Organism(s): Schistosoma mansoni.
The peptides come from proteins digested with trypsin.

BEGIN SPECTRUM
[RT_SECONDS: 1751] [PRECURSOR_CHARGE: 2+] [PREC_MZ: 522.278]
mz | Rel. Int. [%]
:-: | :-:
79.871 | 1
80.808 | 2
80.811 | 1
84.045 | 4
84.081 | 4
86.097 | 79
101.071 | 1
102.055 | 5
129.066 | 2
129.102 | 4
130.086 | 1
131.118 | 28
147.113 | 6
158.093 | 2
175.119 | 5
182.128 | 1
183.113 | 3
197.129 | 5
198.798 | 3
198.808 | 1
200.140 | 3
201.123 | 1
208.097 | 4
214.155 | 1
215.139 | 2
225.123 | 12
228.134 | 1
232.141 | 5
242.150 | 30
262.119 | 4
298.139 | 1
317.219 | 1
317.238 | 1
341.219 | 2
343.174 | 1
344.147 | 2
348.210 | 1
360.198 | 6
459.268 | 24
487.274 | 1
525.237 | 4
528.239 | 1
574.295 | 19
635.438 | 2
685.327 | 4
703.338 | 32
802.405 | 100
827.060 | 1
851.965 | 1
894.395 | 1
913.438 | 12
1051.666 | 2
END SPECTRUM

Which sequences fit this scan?
LQVEDVQGR
Confidence: 99%
Runners-up: none in contention

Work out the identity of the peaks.
84.045	Imm-E-H2O
86.097	Imm-L/I
101.071	Imm-Q
102.055	Imm-E
158.093	y1-NH3
175.119	y1
200.140	internal QV-CO
214.155	a2
225.123	b2-NH3
228.134	internal QV
232.141	y2
242.150	b2
341.219	b3
343.174	y3-NH3
344.147	internal VED
360.198	y3
459.268	y4
574.295	y5
685.327	y6-H2O
703.338	y6
802.405	y7
913.438	y8-NH3

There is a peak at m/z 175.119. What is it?
The identity of the m/z 175.119 peak is y1: the last residue (R), charge 1+.